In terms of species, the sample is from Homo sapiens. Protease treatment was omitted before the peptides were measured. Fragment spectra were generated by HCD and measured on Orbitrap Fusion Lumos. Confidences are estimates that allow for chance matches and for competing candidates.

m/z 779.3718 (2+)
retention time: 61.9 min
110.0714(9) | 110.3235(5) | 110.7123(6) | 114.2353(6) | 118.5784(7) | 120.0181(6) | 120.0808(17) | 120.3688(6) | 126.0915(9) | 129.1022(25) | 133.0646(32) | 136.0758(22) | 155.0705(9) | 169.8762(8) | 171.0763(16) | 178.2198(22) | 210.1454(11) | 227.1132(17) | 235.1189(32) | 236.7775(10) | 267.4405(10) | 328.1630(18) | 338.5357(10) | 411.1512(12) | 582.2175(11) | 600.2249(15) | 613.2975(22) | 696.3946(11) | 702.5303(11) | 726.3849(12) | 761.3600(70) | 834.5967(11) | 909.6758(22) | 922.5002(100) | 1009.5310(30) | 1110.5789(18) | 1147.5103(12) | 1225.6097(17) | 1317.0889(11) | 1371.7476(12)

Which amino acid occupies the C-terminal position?
Alanine, symbol A.

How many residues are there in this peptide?
The peptide has 16 residues.

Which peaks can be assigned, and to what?
227.1132: y2; 328.1630: y3; 613.2975: y6; 726.3849: y7; 922.5002: y9; 1009.5310: y10; 1110.5789: y11; 1225.6097: y12; 110.0714: H immonium

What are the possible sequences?
SGSTDTSPVIDAVTHA
Confidence: high, 99%
Also possible: none

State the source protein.
D-beta-hydroxybutyrate dehydrogenase, mitochondrial (BDH1, Q02338), residues 290 to 305.

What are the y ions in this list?
y2, y3, y6, y7, y9, y10, y11 and y12.

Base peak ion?
Peak at m/z 922.5002, assigned y9: the last 9 residues (PVIDAVTHA), charge 1+.